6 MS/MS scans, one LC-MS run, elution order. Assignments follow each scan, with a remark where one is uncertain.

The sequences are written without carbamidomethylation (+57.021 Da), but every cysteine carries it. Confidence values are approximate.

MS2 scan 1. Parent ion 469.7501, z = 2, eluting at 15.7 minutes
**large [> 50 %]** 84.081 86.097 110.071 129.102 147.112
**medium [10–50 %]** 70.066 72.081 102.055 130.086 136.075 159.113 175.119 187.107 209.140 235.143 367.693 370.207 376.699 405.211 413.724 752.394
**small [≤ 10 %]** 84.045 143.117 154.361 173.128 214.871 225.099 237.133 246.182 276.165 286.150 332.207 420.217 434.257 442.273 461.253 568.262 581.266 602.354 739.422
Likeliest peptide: unassigned

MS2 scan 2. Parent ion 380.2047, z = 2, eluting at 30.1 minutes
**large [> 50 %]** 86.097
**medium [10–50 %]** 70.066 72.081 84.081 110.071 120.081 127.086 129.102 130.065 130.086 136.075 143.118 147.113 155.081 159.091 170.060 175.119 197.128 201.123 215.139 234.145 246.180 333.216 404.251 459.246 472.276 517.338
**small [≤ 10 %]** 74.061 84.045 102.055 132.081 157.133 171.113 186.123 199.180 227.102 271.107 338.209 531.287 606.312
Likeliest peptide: no reliable match

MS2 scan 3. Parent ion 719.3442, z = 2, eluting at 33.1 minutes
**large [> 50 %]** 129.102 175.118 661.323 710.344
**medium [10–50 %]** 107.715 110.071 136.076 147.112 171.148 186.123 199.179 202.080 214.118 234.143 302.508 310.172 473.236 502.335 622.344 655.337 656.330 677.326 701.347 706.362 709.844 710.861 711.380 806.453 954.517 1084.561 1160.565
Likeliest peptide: not identified

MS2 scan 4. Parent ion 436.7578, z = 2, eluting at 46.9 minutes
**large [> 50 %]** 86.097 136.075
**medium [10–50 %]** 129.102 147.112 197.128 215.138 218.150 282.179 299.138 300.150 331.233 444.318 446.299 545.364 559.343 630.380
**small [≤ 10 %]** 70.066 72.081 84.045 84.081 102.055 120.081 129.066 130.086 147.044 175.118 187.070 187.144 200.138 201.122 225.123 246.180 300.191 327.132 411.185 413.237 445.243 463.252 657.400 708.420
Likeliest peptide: EIADIIAK
Estimated confidence: confident, 98%
Matched peaks: 147.112 y1 | 218.150 y2 | 331.233 y3 | 444.318 y4 | 559.343 y5 | 630.380 y6 | 129.102 y1-H2O | 130.086 y1-NH3 | 200.138 y2-H2O | 201.122 y2-NH3 | 225.123 b2-H2O | 411.185 b4-H2O | 102.055 a1 | 215.138 a2 | 413.237 internal-IADI | 84.045 immonium E-H2O | 84.081 immonium K-NH3 | 86.097 immonium L/I

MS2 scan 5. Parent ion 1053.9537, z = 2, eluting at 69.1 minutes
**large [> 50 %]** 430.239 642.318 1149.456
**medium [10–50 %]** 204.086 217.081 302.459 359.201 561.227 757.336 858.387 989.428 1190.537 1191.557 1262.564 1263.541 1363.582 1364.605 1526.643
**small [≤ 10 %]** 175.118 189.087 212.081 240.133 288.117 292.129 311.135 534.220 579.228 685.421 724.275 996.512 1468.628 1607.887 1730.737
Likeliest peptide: no peptide assigned

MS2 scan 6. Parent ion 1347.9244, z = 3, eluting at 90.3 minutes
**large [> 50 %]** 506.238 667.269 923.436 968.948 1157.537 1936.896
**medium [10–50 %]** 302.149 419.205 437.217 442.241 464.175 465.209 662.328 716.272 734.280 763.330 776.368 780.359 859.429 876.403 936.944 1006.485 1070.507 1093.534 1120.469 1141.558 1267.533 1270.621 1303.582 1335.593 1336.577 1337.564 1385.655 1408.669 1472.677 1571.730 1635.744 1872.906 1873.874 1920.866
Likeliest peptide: none found

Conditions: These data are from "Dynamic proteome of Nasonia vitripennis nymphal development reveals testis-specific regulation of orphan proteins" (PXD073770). This sample is of Nasonia vitripennis origin. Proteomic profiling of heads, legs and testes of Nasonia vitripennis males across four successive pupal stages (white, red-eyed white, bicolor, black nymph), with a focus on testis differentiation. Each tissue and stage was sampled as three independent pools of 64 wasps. The sample was digested using trypsin. Tandem mass spectra were obtained on Q Exactive HF.